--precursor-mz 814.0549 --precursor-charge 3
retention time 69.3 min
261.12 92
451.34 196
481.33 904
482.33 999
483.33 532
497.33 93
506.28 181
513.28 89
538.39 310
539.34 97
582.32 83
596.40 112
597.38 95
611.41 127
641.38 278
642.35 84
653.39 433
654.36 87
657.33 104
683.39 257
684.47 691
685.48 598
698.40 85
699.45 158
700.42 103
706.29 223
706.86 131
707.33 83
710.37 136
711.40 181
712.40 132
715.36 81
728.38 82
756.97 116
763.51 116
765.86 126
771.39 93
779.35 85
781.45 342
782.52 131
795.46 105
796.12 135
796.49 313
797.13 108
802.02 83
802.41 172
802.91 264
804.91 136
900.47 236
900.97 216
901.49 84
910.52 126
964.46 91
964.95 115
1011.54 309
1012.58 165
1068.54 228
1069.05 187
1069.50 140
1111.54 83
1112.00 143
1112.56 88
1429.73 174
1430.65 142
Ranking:
* VDNALQSGNSQESVTEQDSK(itraq8) (confidence 99%)
Matched intensity: 34% | Bond coverage: 10 of 19 | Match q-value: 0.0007 | Observed mass: 2439.143 Da | Stretches of unproven order: V1-L5, G8-N9, S10-V14
Annotated peaks: y1 = 451.34, y2 = 538.39, y3 = 653.39, y4 = 781.45, y5 = 910.52, y6 = 1011.54, y6^2+ = 506.28, y11^2+ = 771.39, y14^2+ = 900.47, y15^2+ = 964.95, b5 = 513.28, b6 = 641.38, b7 = 728.38, b14 = 1429.73, b14^2+ = 715.36, b15^2+ = 765.86, b7-H2O = 710.37, b7-NH3 = 711.40, b15-H2O^2+ = 756.97, y2 isotope = 539.34, b6 isotope = 642.35, y3 isotope = 654.36, y4 isotope = 782.52, y6 isotope = 1012.58, b14 isotope = 1430.65

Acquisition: The sample is from Mus musculus. Sample details: material: brain; treatment: in vivo formaldehyde crosslinking (transcardiac perfusion); extract: anti-PrP immunoprecipitation eluate (HuM-D18 Fab), tryptic peptides. Protein cleavage by trypsin. MS instrument: Orbitrap Fusion | fragmentation: CID. Expect fragment mass errors of up to 0.5 m/z.